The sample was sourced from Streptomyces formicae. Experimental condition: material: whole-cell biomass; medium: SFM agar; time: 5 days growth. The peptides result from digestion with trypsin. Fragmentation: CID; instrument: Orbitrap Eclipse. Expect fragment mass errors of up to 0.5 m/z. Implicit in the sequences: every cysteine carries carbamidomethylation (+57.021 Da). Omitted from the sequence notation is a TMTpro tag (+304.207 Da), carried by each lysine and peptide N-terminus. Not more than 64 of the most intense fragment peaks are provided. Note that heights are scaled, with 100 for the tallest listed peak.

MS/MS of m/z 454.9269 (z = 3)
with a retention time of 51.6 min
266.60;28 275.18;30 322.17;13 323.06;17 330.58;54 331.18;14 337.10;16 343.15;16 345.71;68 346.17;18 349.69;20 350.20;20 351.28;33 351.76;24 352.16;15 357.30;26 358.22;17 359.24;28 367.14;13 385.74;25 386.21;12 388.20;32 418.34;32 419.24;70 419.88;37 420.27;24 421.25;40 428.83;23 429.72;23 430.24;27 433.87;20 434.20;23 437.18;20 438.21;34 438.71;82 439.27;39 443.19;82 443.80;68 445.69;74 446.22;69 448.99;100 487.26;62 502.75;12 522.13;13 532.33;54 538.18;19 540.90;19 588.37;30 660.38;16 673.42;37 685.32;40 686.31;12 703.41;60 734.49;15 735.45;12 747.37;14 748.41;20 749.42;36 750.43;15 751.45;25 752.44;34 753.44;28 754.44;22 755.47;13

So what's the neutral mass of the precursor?
1361.759 Da, obtained as 3 × (m/z − 1.00728).

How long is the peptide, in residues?
10 residues long.

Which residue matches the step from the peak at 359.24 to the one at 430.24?
The two peaks differ by 71.00; this matches alanine (A), residue mass 71.04.

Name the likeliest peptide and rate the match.
NIQDTGAALR
Assignment confidence: secure

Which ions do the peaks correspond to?
precursor-H2O^3+ (448.99); b5^2+ (438.71); b1 (419.24); y5 (487.26); y7 (703.41); b2 (532.33); y6 (588.37); y3 (359.24); y4 (430.24); b3 (660.38); a4 (747.37); b7^2+ (502.75)

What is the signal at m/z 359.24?
The peak at m/z 359.24 comes from y3, that is, the last 3 residues (ALR), charge 1+.

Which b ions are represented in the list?
b1, b2, b3, b5 and b7.